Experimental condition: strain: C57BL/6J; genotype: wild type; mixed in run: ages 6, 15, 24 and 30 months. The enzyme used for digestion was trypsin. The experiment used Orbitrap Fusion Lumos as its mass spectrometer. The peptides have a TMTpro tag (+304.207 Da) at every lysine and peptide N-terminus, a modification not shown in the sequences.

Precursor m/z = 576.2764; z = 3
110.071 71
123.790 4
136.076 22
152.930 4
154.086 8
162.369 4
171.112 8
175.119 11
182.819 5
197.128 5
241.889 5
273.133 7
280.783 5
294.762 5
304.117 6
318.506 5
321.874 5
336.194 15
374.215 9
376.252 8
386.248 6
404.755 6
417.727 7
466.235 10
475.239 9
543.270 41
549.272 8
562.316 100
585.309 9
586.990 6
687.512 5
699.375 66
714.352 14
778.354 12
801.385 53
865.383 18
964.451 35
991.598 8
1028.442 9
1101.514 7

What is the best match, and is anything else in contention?
AADHYSEQM[Oxidation]AQR (confidence 99%)

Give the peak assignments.
b3 562.316, immonium H 110.071, b4 699.375, y7-CH4SO 801.385, y8-CH4SO 964.451, immonium Y 136.076, y7 865.383, y6-CH4SO 714.352, y6 778.354, y1 175.119, b6-H2O²⁺ 466.235, y5-CH4SO 585.309, b6²⁺ 475.239, y8 1028.442, y3 374.215, b1 376.252, y9-CH4SO 1101.514

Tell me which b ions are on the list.
b1, b3, b4 and b6.

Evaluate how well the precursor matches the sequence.
Calc. m/z 576.2761, error +0.5 ppm.

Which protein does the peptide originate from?
Guanylate-binding protein 7 (Gbp7, Q91Z40), residues 330 to 341; the same sequence is also encoded elsewhere (other genes: 6).